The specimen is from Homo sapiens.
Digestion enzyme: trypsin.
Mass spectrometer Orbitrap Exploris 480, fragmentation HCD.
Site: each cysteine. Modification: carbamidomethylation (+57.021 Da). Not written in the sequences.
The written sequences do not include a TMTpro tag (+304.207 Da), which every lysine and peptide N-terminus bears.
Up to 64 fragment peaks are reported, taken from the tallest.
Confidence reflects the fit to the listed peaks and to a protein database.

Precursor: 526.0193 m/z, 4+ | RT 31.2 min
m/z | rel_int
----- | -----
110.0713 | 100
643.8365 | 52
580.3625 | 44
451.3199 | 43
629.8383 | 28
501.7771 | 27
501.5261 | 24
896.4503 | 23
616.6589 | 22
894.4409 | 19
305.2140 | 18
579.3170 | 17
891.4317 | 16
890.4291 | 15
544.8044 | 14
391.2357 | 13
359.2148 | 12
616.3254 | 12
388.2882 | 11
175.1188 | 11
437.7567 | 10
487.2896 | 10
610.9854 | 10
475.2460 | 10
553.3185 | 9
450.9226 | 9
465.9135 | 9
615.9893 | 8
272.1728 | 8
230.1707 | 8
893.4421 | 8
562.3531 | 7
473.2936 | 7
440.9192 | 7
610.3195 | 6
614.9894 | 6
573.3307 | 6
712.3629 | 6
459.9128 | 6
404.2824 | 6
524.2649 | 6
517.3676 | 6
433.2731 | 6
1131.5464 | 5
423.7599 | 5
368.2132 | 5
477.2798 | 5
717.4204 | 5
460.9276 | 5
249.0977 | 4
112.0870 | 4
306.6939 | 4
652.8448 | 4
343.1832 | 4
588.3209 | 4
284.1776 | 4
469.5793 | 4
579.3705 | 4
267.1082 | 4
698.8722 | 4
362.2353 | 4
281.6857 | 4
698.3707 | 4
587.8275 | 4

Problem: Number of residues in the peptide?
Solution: Length: 12 residues.

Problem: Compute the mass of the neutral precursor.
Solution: Multiplying (m/z − 1.00728) by 4 gives a neutral mass of 2100.048 Da.

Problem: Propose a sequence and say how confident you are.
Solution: REVNAVDS(ph)EHEK
Probability correct: 99%

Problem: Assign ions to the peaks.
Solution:
110.0713 → imm. H
112.0870 → imm. R-NH3
249.0977 → int. EH-H2O
267.1082 → int. EH
305.2140 → tag ion
359.2148 → y(3)^2
437.7567 → b(5)^2
451.3199 → y(1)
487.2896 → b(6)^2
501.5261 → p-H3PO4^4
501.7771 → p-H3PO4^4 13C
544.8044 → b(7)^2
562.3531 → y(2)-H2O
573.3307 → b(2)-NH3
579.3170 → b(8)-H3PO4^2
580.3625 → y(2)
643.8365 → b(9)-H3PO4^2
712.3629 → b(10)-H3PO4^2
717.4204 → y(3)

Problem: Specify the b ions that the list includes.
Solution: b5, b6 and b7.

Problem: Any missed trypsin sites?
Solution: 1: after R1.